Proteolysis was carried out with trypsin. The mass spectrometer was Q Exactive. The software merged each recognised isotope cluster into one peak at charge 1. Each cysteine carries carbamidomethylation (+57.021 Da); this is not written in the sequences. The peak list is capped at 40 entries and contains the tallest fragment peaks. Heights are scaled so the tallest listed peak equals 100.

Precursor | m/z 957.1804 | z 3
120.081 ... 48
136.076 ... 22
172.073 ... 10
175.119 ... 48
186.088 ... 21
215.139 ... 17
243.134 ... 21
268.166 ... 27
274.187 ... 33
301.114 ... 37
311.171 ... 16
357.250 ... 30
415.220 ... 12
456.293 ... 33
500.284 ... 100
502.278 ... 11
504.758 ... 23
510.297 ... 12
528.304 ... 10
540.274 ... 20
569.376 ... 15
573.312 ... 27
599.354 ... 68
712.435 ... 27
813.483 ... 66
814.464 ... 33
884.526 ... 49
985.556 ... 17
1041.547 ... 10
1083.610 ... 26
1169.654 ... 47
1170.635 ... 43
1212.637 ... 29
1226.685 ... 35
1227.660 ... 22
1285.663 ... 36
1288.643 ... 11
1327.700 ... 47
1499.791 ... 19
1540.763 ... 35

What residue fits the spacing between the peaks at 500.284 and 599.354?
Between the peaks lies a gap of 99.070, matching valine (V), for which the residue mass is 99.068.

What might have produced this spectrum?
* ATLELLSAAYHSVSVTGPSTATIVPEVR [99%]

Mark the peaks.
y1 175.119; y2 274.187; y4 500.284; y5 599.354; y6 712.435; y7 813.483; y8 884.526; y9 985.556; y11 1169.654; y12 1226.685; b4 415.220; b5 528.304; b11 1170.635; b3-H2O 268.166; b5-H2O 510.297; internal TL 215.139; internal LE 243.134; imm. Y 136.076

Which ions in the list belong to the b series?
b4, b5 and b11.

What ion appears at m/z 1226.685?
That's y12 at m/z 1226.685, in other words the last 12 residues (GPSTATIVPEVR), charge 1+.

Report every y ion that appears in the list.
y1, y2, y4, y5, y6, y7, y8, y9, y11 and y12.